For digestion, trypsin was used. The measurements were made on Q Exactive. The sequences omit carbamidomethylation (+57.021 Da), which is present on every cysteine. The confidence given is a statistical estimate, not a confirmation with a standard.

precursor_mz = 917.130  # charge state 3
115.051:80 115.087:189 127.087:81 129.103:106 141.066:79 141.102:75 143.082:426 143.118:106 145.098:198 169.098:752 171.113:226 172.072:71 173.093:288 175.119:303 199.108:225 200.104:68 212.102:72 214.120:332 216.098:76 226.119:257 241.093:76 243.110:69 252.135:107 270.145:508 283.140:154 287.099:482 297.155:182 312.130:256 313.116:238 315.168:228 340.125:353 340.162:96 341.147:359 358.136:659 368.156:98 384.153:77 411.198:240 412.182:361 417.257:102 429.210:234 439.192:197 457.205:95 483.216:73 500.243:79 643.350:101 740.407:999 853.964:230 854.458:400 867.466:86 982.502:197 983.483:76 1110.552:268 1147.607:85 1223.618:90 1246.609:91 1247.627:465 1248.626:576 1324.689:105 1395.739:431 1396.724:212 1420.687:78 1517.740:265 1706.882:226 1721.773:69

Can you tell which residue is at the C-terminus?
Arginine, symbol R.

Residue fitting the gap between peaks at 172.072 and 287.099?
A difference of 115.027 is observed; it matches aspartate (D), residue mass 115.027.

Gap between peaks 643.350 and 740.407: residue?
A residue mass of 97.053, that of proline (P), matches the observed gap of 97.057.

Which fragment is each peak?
175.119 y1 +R, 417.257 y3 +NK, 643.350 y5 +PE, 740.407 y6 +P, 982.502 y8 +QN, 1324.689 y11 +TLQ, 1395.739 y12 +A, 853.964 y15 2+ +PTI, 115.051 b2 +GG, 172.072 b3 +G, 287.099 b4 +D, 358.136 b5 +A, 457.205 b6 +V, 340.125 b5-H2O, 439.192 b6-H2O, 429.210 a6, 200.104 int AGA, 340.162 int QNP, 341.147 int PEN, 854.458 y15 2+ iso1

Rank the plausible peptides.
- GGGDAVAGATATNPTIATLQQNPPENKR (confidence 99%)